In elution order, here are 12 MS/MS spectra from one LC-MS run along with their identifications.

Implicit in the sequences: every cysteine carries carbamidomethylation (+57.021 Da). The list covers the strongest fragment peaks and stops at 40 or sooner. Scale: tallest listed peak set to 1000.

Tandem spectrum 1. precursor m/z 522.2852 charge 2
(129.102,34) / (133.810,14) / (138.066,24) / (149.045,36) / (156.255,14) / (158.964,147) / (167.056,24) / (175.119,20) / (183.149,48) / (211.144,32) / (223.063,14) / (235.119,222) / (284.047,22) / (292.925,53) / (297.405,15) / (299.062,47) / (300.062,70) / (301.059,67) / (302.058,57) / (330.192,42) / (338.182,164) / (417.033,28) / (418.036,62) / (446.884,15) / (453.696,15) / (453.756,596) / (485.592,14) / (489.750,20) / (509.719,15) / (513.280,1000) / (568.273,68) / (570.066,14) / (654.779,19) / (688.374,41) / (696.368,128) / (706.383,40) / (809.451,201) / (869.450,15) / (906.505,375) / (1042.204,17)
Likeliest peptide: HPIKTEYR (secure)
Elemental formula: C47H74N14O13
Precursor error: -0.1 ppm
Explained intensity: 78%
Protein match: Pre-mRNA-splicing factor spp42 (spp42, O14187)
Organism: Schizosaccharomyces pombe
Annotated peaks: 175.119 is y1; 183.149 is internal PI-CO; 211.144 is internal PI; 235.119 is b2; 330.192 is b3-H2O; 338.182 is y2; 453.756 is y7++; 513.280 is prec-H2O++; 568.273 is y4; 688.374 is b6-H2O; 696.368 is y5; 706.383 is b6; 809.451 is y6; 869.450 is b7; 906.505 is y7

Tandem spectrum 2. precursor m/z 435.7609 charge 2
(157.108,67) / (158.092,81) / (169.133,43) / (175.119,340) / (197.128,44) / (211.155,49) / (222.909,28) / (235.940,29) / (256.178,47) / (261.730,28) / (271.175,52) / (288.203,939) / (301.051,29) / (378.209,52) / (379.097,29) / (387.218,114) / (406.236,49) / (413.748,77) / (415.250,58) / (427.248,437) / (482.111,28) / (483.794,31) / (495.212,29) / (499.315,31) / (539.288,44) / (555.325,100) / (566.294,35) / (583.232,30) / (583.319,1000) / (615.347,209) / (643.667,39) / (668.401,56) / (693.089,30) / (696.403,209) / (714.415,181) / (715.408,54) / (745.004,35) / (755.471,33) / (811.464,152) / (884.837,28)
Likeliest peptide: RVPTELR (probable)
Elemental formula: C37H67N13O11
Precursor error: -1.2 ppm
Explained intensity: 77%
Protein match: Uncharacterized J domain-containing protein C4H3.01 (SPAC4H3.01, Q10209)
Organism: Schizosaccharomyces pombe
Annotated peaks: 157.108 is y1-H2O; 158.092 is y1-NH3; 169.133 is internal VP-CO; 175.119 is y1; 197.128 is internal VP; 256.178 is b2; 271.175 is y2-NH3; 288.203 is y2; 427.248 is prec-NH3++; 555.325 is a5; 566.294 is b5-NH3; 583.319 is b5; 615.347 is y5; 696.403 is b6; 714.415 is y6

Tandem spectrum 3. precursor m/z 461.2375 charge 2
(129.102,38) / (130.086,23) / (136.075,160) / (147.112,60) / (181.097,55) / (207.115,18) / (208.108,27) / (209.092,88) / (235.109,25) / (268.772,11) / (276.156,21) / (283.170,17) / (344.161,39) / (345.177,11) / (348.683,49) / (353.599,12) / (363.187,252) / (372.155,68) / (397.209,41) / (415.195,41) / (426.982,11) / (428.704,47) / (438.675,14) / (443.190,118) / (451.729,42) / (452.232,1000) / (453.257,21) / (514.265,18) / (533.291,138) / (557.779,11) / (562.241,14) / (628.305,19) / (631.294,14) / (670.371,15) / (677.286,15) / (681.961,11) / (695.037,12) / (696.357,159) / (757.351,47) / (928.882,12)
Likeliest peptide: QPYAVSEK (secure)
Elemental formula: C41H64N10O14
Precursor error: +0.1 ppm
Explained intensity: 85%
Annotated peaks: 129.102 is y1-H2O; 130.086 is y1-NH3; 136.075 is imm. Y; 147.112 is y1; 207.115 is internal YA-CO; 208.108 is b2-H2O; 209.092 is b2-NH3; 235.109 is internal YA; 276.156 is y2; 345.177 is y3-H2O; 348.683 is y6++; 363.187 is y3; 372.155 is b3-NH3; 397.209 is y7++; 443.190 is b4-NH3; 452.232 is prec-H2O++; 533.291 is y5; 628.305 is b6-H2O; 696.357 is y6; 757.351 is b7-H2O

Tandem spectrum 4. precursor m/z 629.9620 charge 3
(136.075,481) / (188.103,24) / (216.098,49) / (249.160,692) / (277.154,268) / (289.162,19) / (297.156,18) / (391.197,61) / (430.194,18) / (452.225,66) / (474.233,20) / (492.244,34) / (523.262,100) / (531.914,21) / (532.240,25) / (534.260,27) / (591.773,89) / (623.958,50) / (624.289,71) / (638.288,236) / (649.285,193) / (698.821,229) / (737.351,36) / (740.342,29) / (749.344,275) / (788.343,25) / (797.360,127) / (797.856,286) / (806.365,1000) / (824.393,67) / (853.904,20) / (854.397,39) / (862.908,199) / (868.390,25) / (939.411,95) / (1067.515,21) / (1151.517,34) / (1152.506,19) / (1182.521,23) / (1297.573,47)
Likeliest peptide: YLNTVDDKDSVDAYNR (secure)
Elemental formula: C80H122N22O31
Precursor error: -0.2 ppm
Explained intensity: 97%
Protein match: Pre-mRNA-splicing factor cwf11 (cwf11, O94508)
Organism: Schizosaccharomyces pombe
Annotated peaks: 136.075 is imm. Y; 188.103 is internal NT-CO; 216.098 is internal NT; 249.160 is a2; 277.154 is b2; 289.162 is y2; 391.197 is b3; 430.194 is internal NTVD; 452.225 is y3; 474.233 is b4-H2O; 492.244 is b4; 523.262 is y4; 534.260 is y9++; 591.773 is y10++; 623.958 is prec-H2O+++; 624.289 is prec-NH3+++; 638.288 is y5; 649.285 is y11++; 698.821 is y12++; 737.351 is y6; 740.342 is y13-H2O++; 749.344 is y13++; 797.360 is y14-H2O++; 797.856 is y14-NH3++; 806.365 is y14++; 824.393 is y7; 853.904 is y15-H2O++; 854.397 is y15-NH3++; 862.908 is y15++; 939.411 is y8; 1067.515 is y9; 1151.517 is b10; 1297.573 is y11

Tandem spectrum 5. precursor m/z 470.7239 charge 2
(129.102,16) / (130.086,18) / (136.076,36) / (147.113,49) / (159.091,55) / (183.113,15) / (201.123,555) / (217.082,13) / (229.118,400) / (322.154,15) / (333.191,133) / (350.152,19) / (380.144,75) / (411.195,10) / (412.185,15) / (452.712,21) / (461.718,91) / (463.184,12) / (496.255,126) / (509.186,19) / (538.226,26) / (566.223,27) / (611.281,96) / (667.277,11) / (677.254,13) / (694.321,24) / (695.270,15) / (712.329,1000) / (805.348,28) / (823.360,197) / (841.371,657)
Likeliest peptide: VETDYWK (secure)
Elemental formula: C44H61N9O14
Precursor error: -0.6 ppm
Explained intensity: 96%
Protein match: Pre-mRNA-splicing factor cwf3 (cwf3, Q9P7R9)
Organism: Schizosaccharomyces pombe
Annotated peaks: 129.102 is y1-H2O; 130.086 is y1-NH3; 136.076 is imm. Y; 147.113 is y1; 159.091 is imm. W; 201.123 is a2; 217.082 is internal TD; 229.118 is b2; 322.154 is internal YW-CO; 333.191 is y2; 350.152 is internal YW; 380.144 is internal TDY; 412.185 is y6-H2O++; 461.718 is prec-H2O++; 496.255 is y3; 509.186 is internal ETDY; 566.223 is internal TDYW; 611.281 is y4; 694.321 is y5-H2O; 712.329 is y5; 823.360 is y6-H2O; 841.371 is y6

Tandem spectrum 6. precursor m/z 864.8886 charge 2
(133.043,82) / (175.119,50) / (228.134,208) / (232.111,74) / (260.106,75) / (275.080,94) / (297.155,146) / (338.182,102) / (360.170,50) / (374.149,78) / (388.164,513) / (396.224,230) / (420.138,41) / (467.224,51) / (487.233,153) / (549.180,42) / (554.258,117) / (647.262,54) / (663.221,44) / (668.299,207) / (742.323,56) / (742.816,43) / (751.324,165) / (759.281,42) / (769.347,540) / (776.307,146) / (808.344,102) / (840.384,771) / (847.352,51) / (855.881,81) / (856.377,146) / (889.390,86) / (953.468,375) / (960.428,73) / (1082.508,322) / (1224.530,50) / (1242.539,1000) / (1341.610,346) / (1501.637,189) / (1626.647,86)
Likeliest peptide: INCVCELATNSEYR (secure)
Elemental formula: C70H113N21O26S2
Precursor error: +1.1 ppm
Explained intensity: 92%
Protein match: Elongator complex protein 2 (elp2, O94533)
Organism: Schizosaccharomyces pombe
Annotated peaks: 133.043 is imm. C(cam); 175.119 is y1; 228.134 is b2; 232.111 is internal CV-CO; 260.106 is internal CV; 275.080 is internal NC; 338.182 is y2; 360.170 is a3; 374.149 is internal NCV; 388.164 is b3; 420.138 is internal CVC; 467.224 is y3; 487.233 is b4; 549.180 is internal CVCE; 554.258 is y4; 647.262 is b5; 668.299 is y5; 742.323 is y12-H2O++; 742.816 is y12-NH3++; 751.324 is y12++; 759.281 is b6-NH3; 769.347 is y6; 776.307 is b6; 808.344 is y13++; 840.384 is y7; 855.881 is prec-H2O++; 856.377 is prec-NH3++; 889.390 is b7; 953.468 is y8; 960.428 is b8; 1082.508 is y9; 1224.530 is y10-H2O; 1242.539 is y10; 1341.610 is y11; 1501.637 is y12

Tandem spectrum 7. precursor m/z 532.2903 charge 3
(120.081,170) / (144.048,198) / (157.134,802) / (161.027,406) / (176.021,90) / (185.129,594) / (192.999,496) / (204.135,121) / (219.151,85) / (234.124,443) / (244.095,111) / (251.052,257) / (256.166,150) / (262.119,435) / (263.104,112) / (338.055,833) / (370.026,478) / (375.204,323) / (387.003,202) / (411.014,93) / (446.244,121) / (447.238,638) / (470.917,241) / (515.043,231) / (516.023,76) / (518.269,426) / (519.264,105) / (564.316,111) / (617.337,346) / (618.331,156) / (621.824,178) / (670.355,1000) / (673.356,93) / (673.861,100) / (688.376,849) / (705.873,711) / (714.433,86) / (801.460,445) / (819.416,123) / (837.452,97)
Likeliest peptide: AIAPDEANVHFLLGK (probable)
Elemental formula: C73H115N19O21
Precursor error: -1.5 ppm
Explained intensity: 38%
Protein match: Anaphase-promoting complex subunit 3 (nuc2, P10505)
Organism: Schizosaccharomyces pombe
Annotated peaks: 120.081 is imm. F; 157.134 is a2; 185.129 is b2; 204.135 is y2; 256.166 is b3; 447.238 is y12+++; 470.917 is y13+++; 564.316 is y10++; 621.824 is y11++; 670.355 is y12++; 705.873 is y13++; 714.433 is y6

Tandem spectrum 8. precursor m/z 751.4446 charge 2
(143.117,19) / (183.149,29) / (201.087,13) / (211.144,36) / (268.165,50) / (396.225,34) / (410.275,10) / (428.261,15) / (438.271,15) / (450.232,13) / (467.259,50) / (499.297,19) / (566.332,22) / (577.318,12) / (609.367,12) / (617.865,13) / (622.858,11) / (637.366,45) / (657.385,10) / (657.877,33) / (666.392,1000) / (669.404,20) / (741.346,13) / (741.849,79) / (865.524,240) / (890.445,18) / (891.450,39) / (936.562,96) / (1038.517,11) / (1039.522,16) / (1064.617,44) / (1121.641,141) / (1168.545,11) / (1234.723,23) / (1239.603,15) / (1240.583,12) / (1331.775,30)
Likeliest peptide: GIPLGQAPVGLAGPVR (secure)
Elemental formula: C68H116N20O18
Precursor error: -2.0 ppm
Explained intensity: 88%
Protein match: Small nuclear ribonucleoprotein-associated protein B (smb1, Q10163)
Organism: Schizosaccharomyces pombe
Annotated peaks: 143.117 is a2; 183.149 is internal IP-CO; 211.144 is internal IP; 268.165 is b3; 396.225 is internal PLGQ; 410.275 is a5; 428.261 is y4; 438.271 is b5; 467.259 is internal PLGQA; 499.297 is y5; 566.332 is b6; 609.367 is a7; 617.865 is y13++; 637.366 is b7; 657.877 is y14-NH3++; 666.392 is y14++; 669.404 is y7; 865.524 is y9; 936.562 is y10; 1064.617 is y11; 1121.641 is y12; 1234.723 is y13; 1331.775 is y14

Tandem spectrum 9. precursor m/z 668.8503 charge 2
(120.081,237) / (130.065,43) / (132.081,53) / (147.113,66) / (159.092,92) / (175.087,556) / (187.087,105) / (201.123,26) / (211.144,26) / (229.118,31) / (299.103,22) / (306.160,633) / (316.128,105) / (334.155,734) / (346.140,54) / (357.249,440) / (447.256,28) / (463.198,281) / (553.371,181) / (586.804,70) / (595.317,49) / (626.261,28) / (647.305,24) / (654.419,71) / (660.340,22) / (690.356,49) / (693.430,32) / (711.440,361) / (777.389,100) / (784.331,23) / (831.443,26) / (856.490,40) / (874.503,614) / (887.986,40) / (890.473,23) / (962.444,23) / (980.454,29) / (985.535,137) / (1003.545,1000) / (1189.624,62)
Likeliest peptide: FWEYGTPVPIK (secure)
Elemental formula: C67H93N13O16
Precursor error: -0.2 ppm
Explained intensity: 82%
Protein match: Pre-mRNA-processing factor 17 (prp17, O43071)
Organism: Schizosaccharomyces pombe
Annotated peaks: 120.081 is imm. F; 147.113 is y1; 159.092 is imm. W; 211.144 is internal PI; 306.160 is a2; 316.128 is internal WE; 334.155 is b2; 357.249 is y3; 463.198 is b3; 553.371 is y5; 586.804 is y10-NH3++; 595.317 is y10++; 626.261 is b4; 654.419 is y6; 660.340 is prec-NH3++; 693.430 is y7-H2O; 711.440 is y7; 784.331 is b6; 856.490 is y8-H2O; 874.503 is y8; 962.444 is b8-H2O; 980.454 is b8; 985.535 is y9-H2O; 1003.545 is y9; 1189.624 is y10

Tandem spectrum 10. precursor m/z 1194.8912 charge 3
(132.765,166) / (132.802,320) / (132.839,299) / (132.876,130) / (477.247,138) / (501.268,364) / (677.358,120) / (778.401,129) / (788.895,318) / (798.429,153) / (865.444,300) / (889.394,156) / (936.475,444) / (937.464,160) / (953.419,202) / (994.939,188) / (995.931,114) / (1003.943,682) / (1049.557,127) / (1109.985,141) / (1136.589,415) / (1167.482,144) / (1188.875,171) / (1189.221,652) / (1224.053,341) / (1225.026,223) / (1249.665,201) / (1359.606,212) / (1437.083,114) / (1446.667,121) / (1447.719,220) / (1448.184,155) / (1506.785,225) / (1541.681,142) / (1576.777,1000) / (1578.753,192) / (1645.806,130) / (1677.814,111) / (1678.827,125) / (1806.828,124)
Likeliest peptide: KKEDPISWMEGTMEDQTPDDISLASTSLSTNR (probable)
Elemental formula: C149H240N40O58S2
Precursor error: +0.4 ppm
Explained intensity: 72%
Protein match: Elongator complex protein 1 (elp1, O59704)
Organism: Schizosaccharomyces pombe
Annotated peaks: 477.247 is y4; 501.268 is b4; 677.358 is y6; 778.401 is y7; 788.895 is y15++; 798.429 is b7; 865.444 is y8; 889.394 is b15++; 936.475 is y9; 953.419 is b16++; 994.939 is b17-H2O++; 1003.943 is b17++; 1049.557 is y10; 1109.985 is b19++; 1136.589 is y11; 1167.482 is b20++; 1188.875 is prec-H2O+++; 1189.221 is prec-NH3+++; 1224.053 is b21++; 1249.665 is y12; 1359.606 is b24++; 1541.681 is y28++; 1576.777 is y15; 1677.814 is y16; 1678.827 is y16 isotope

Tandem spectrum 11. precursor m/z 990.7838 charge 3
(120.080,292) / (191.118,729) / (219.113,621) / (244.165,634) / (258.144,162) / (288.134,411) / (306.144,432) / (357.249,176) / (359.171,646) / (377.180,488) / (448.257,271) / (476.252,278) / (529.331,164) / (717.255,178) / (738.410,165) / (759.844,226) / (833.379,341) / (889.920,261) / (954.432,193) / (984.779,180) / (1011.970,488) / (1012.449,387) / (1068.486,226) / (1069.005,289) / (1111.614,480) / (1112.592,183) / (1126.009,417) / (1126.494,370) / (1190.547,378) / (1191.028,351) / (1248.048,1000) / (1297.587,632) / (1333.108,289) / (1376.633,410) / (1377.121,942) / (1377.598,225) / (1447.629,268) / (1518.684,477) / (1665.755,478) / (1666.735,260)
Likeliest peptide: AFSAVDEDLDEIFACEDDVHYTALPK (secure)
Elemental formula: C131H192N30O47S
Precursor error: +0.6 ppm
Explained intensity: 75%
Protein match: Nucleoporin nup124 (nup124, Q09904)
Organism: Schizosaccharomyces pombe
Annotated peaks: 120.080 is imm. F; 191.118 is a2; 219.113 is b2; 244.165 is y2; 258.144 is internal SAV; 288.134 is b3-H2O; 306.144 is b3; 357.249 is y3; 359.171 is b4-H2O; 377.180 is b4; 448.257 is a5; 476.252 is b5; 529.331 is y5; 759.844 is y13++; 833.379 is y14++; 889.920 is y15++; 954.432 is y16++; 984.779 is prec-H2O+++; 1011.970 is y17++; 1068.486 is y18++; 1126.009 is y19++; 1190.547 is y20++; 1248.048 is y21++; 1297.587 is y22++; 1333.108 is y23++; 1376.633 is y24++; 1447.629 is y12; 1518.684 is y13; 1665.755 is y14

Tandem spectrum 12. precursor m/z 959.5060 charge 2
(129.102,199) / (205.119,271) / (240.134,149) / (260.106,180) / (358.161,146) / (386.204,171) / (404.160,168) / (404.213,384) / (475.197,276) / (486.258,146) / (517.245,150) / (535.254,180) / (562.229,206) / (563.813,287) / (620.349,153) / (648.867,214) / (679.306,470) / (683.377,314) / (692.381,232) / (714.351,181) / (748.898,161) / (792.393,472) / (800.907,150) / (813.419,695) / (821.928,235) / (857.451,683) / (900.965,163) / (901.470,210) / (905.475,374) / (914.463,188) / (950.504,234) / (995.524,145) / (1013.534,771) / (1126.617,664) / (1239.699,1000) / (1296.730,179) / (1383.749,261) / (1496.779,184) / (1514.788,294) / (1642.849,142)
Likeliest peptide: IDEKPMVTVLLGSMQASV (secure)
Elemental formula: C83H144N20O27S2
Precursor error: +1.2 ppm
Explained intensity: 92%
Protein match: Beta-catenin-like protein 1 homolog (ctnnbl1, Q9UUK1)
Organism: Schizosaccharomyces pombe
Annotated peaks: 205.119 is y2; 260.106 is internal MQ; 358.161 is b3; 386.204 is y4-H2O; 404.160 is internal GSMQ; 404.213 is y4; 486.258 is b4; 517.245 is y5-H2O; 535.254 is y5; 563.813 is b10++; 620.349 is b11++; 648.867 is b12++; 679.306 is y7; 683.377 is b13-H2O++; 692.381 is b13++; 714.351 is b6; 748.898 is b14-H2O++; 792.393 is y8; 813.419 is b7; 821.928 is b15++; 857.451 is b16++; 900.965 is b17++; 901.470 is b17++ isotope; 905.475 is y9; 914.463 is b8; 950.504 is prec-H2O++; 995.524 is b9-H2O; 1013.534 is b9; 1126.617 is b10; 1239.699 is b11; 1296.730 is b12; 1383.749 is b13; 1496.779 is b14-H2O; 1514.788 is b14; 1642.849 is b15

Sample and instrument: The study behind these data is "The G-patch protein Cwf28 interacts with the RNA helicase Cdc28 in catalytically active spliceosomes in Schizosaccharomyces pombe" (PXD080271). The sample was taken from Schizosaccharomyces pombe. The study asks which proteins associate with the essential fission yeast G-patch protein Cwf28, to place it within the spliceosome. Native Cwf28-containing complexes were isolated by tandem affinity purification from a TAP-tagged strain and identified by LC-MS/MS. Two biological replicates were each measured in technical duplicate, with no control pulldown. Sample conditions: strain: h- cwf28-TAP::KanMX4; genotype: Cwf28 C-terminally TAP-tagged; material: tandem affinity purification eluate from cells; treatment: bait: Cwf28-TAP; medium: YE + 5S, 32 °C; extract: tandem affinity purification, tryptic digest. Proteins were cut into peptides with trypsin. Tandem mass spectra were obtained on LTQ Orbitrap Elite by means of HCD fragmentation.